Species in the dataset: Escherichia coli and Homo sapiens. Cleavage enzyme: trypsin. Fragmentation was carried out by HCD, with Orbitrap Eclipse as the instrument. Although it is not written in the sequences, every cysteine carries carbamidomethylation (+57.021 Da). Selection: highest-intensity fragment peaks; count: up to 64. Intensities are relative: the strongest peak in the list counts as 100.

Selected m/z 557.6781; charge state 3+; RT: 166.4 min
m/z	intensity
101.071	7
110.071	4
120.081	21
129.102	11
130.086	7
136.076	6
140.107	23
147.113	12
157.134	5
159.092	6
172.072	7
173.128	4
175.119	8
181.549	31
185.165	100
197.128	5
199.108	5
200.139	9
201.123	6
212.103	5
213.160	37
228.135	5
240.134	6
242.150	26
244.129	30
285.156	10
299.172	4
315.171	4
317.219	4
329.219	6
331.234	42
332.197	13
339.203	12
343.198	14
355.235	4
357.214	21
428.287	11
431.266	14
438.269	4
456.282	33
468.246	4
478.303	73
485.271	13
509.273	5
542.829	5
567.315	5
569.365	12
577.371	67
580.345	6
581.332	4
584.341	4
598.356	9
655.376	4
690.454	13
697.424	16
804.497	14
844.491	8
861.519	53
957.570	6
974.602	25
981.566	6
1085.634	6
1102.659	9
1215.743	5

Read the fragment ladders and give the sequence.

From precursor m/z 557.6781 and charge 3+, the neutral mass comes to 1670.012 Da.

The y series is read from the C-terminus and starts from water plus a proton (19.018):
y1 147.113: +128.095 = K
y ion 331.234: +184.121 = a gap consistent with A + L/I
y ion 478.303: +147.069 = F
y ion 577.371: +99.068 = V
y ion 690.454: +113.083 = L/I
y ion 804.497: +114.043 = N
y ion 861.519: +57.022 = G
y ion 974.602: +113.083 = L/I
y ion 1102.659: +128.057 = Q
y ion 1215.743: +113.084 = L/I
Gap between the last y ion and the whole peptide (MH+): 455.28 = a gap that this step does not resolve

b ladder as read from the N-terminus, with a proton (1.007) as the base:
b2 213.160: +212.153 = a gap consistent with L/I + V
b4 357.214: +144.054 = a gap consistent with G + S
b5 456.282: +99.068 = V
b6 569.365: +113.083 = L/I
b7 697.424: +128.059 = Q
b ion 981.566: +284.142 = a gap consistent with F + H, or Q + R

Result: <212.153><144.054>VLQLGNLVF<184.121>K, incomplete where a mass is shown. L stands for leucine or isoleucine, which have the same mass.

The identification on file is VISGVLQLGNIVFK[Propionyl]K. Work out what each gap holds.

Gap 212.153 -> VI (212.152)
Gap 144.054 -> SG (144.053)
Gap 184.121 -> K[Propionyl] (184.121)
Whole peptide: calculated 1670.013 Da, measured 1670.012.

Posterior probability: 90%
Assignments:
Q immonium 101.07
F immonium 120.08
y1-H2O 129.10
y1-NH3 130.09
y1 147.11
GN internal 172.07
IS-CO internal 173.13
a2 185.17
NI-CO internal 200.14
IS internal 201.12
b2 213.16
NI internal 228.14
LQ internal 242.15
SGV internal 244.13
LGN internal 285.16
QLG internal 299.17
a4 329.22
y2 331.23
FK[Propionyl] internal 332.20
b4-H2O 339.20
LQL internal 355.24
b4 357.21
a5 428.29
y7^2 431.27
b5-H2O 438.27
b5 456.28
y3 478.30
b6 569.37
y4 577.37
y5 690.45
b7 697.42
y6 804.50
y7-NH3 844.49
y7 861.52
y8-NH3 957.57
y8 974.60
b10 981.57
y9-NH3 1085.63
y9 1102.66
y10 1215.74